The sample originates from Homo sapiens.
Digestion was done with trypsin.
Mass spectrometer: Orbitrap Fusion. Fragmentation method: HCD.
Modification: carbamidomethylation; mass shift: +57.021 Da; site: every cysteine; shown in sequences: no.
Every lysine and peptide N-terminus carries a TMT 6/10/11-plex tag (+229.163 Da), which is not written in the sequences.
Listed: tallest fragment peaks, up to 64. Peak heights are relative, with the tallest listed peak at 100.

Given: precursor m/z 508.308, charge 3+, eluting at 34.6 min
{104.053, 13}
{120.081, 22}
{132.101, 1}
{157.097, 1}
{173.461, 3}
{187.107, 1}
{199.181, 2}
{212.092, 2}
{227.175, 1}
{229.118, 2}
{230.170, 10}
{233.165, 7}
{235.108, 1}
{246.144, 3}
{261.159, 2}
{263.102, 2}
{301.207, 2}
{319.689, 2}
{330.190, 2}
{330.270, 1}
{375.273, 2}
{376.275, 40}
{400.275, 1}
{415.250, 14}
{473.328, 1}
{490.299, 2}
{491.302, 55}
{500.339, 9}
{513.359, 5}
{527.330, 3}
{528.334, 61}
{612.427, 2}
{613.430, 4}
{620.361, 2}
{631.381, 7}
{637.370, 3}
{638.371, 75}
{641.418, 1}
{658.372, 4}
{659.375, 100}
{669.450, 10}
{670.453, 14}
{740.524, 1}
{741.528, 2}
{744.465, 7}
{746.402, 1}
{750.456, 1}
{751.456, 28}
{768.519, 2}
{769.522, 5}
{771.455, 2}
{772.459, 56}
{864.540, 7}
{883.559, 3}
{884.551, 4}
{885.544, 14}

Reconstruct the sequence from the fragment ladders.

With m/z 508.308 and charge 3+, the precursor has a neutral mass of 1521.902 Da.

With water plus a proton (19.018) as the starting point, the y ladder from the C-terminus reads:
y1 376.275: +357.257 = K(+229.16)
y2 491.302: +115.027 = D
y3 638.371: +147.069 = F
y4 751.456: +113.085 = L/I
y5 864.540: +113.084 = L/I
Final y -> MH+: 658.37 = unidentified residues

Stepping through the b ions from the N-terminus, beginning from a proton (1.007):
b1 301.207: +300.200 = A with the terminal +229.16
b2 415.250: +114.043 = N
b3 528.334: +113.084 = L/I
b4 659.375: +131.041 = M
b5 772.459: +113.084 = L/I
b6 885.544: +113.085 = L/I
From: last b ion; to: whole peptide (MH+ - H2O); difference: 619.35 = unidentified residues

Peptide matched to the spectrum: ANLMILFDK, computed mass 1521.899 Da. The steps do not tell L from I, so the letters chosen there are not shown by the ladders.

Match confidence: 0.99
Peak assignments:
| m/z | ion |
|---|---|
| 104.053 | imm(M) |
| 120.081 | imm(F) |
| 199.181 | int. IL-28 |
| 227.175 | int. IL |
| 230.170 | intact tag |
| 233.165 | int. LF-28 |
| 235.108 | int. FD-28 |
| 261.159 | int. LF |
| 263.102 | int. FD |
| 301.207 | b1 |
| 319.689 | y3^2 |
| 376.275 | y1 |
| 415.250 | b2 |
| 491.302 | y2 |
| 500.339 | a3 |
| 528.334 | b3 |
| 620.361 | y3-18 |
| 631.381 | a4 |
| 638.371 | y3 |
| 659.375 | b4 |
| 744.465 | a5 |
| 751.456 | y4 |
| 772.459 | b5 |
| 864.540 | y5 |
| 885.544 | b6 |